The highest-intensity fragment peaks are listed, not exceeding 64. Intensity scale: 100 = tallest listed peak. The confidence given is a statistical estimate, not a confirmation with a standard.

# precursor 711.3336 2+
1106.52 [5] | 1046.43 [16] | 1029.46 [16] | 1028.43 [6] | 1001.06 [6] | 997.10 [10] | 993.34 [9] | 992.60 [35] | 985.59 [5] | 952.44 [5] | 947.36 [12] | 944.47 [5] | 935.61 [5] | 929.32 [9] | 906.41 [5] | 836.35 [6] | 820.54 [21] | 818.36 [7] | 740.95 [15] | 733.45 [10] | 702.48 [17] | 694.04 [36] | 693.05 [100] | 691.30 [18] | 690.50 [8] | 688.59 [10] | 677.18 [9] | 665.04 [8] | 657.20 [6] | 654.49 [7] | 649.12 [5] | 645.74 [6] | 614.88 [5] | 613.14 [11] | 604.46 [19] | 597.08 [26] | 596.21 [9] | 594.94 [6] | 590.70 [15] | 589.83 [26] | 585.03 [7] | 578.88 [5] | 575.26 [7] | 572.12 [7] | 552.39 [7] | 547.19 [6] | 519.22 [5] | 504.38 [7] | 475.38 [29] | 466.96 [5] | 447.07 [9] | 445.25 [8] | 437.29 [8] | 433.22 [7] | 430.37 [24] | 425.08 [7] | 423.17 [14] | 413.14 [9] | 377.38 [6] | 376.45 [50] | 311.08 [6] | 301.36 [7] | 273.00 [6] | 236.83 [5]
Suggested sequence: NEGEGDSEEVK[TMT6plex]
Estimated confidence: 99%
Elemental formula: C54[13C]4H93N14[15N]O26
Theoretical neutral mass: 1420.6521 Da
Precursor error: +0.4 ppm
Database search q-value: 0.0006
Protein: CAAX prenyl protease 1 homolog (Zmpste24, Q80W54)
Position in protein: 304-314
Neutral mass: 1420.653 Da
Fragment matches: 376.45 [y(1)] | 475.38 [y(2)] | 604.46 [y(3)] | 733.45 [y(4)] | 820.54 [y(5)] | 935.61 [y(6)] | 992.60 [y(7)] | 589.83 [y(9) 2+] | 654.49 [y(10) 2+] | 818.36 [b(8)] | 947.36 [b(9)] | 1046.43 [b(10)] | 413.14 [b(4)-NH3] | 929.32 [b(9)-H2O] | 1028.43 [b(10)-H2O] | 1029.46 [b(10)-NH3] | 702.48 [p-H2O 2+] | 377.38 [y(1) iso1]

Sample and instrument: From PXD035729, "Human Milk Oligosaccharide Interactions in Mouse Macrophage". Sample from Mus musculus. Conditions of this sample: strain: RAW 264.7; material: macrophage cells; extract: streptavidin enrichment of probe-crosslinked proteins. The proteins were cleaved with trypsin. Ions fragmented via CID. Low-resolution MS/MS; allow 0.5 m/z on fragment masses.